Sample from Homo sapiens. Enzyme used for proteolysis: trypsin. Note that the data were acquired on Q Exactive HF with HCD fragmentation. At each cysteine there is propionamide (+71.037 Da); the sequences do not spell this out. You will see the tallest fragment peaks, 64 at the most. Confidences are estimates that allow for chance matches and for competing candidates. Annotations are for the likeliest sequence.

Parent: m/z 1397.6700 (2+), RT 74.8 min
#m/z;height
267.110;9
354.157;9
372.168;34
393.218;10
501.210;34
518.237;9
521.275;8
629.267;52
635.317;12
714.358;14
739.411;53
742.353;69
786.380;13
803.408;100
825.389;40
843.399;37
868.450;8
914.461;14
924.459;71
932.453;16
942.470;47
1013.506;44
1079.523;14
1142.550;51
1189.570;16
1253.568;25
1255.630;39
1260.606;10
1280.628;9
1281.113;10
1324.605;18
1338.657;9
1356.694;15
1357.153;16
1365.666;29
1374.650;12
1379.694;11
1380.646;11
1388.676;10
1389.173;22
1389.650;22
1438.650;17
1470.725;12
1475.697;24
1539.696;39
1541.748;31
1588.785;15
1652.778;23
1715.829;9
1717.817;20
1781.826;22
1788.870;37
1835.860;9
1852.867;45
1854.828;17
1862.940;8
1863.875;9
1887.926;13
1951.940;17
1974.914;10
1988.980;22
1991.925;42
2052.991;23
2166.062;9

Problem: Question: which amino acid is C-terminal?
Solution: The residue is lysine (K).

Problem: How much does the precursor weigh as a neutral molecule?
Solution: 2793.325 Da, which is the difference m/z − 1.00728 multiplied by 2.

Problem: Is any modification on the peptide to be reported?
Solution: Yes. The peptide carries the following: oxidation on M22.

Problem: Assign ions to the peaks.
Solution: y3 +M(+15.99)VK 393.218, y4 +Q 521.275, y5 +N 635.317, y7 +PA 803.408, y8 +E 932.453, y9 +F 1079.523, y10 +C 1253.568, y11 +A 1324.605, y12 +N 1438.650, y13 +T 1539.696, y14 +I 1652.778, y15 +E 1781.826, y16 +A 1852.867, y17 +V 1951.940, y18 +T 2052.991, y19 +L 2166.062, y22(2+) +HEQ 1280.628, b3 +AYH 372.168, b4 +E 501.210, b5 +Q 629.267, b6 +L 742.353, b7 +T 843.399, b8 +V 942.470, b9 +A 1013.506, b10 +E 1142.550, b11 +I 1255.630, b12 +T 1356.694, b13 +N 1470.725, b14 +A 1541.748, b17 +CFE 1991.925, y7-CH4SO 739.411, y7-NH3 786.380, y8-CH4SO 868.450, y10-CH4SO 1189.570, y11-CH4SO 1260.606, y12-CH4SO 1374.650, y13-CH4SO 1475.697, y14-CH4SO 1588.785, y15-CH4SO 1717.817, y16-CH4SO 1788.870, y17-CH4SO 1887.926, y18-CH4SO 1988.980, b3-H2O 354.157, b7-H2O 825.389, b8-H2O 924.459, b12-H2O 1338.657, b17-NH3 1974.914, a6 714.358, precursor-CH4SO(2+) 1365.666, int(HE) 267.110

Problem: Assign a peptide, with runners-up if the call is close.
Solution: AYHEQLTVAEITNACFEPANQM(+15.99)VK
Posterior probability: 99%
Also possible: none found

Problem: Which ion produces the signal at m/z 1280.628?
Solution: m/z 1280.628 is labelled y22(2+), which refers to the last 22 residues (HEQLTVAEITNACFEPANQMVK), charge 2+.

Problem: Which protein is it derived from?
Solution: Tubulin alpha-1C chain (TUBA1C, Q9BQE3), residues 281 to 304.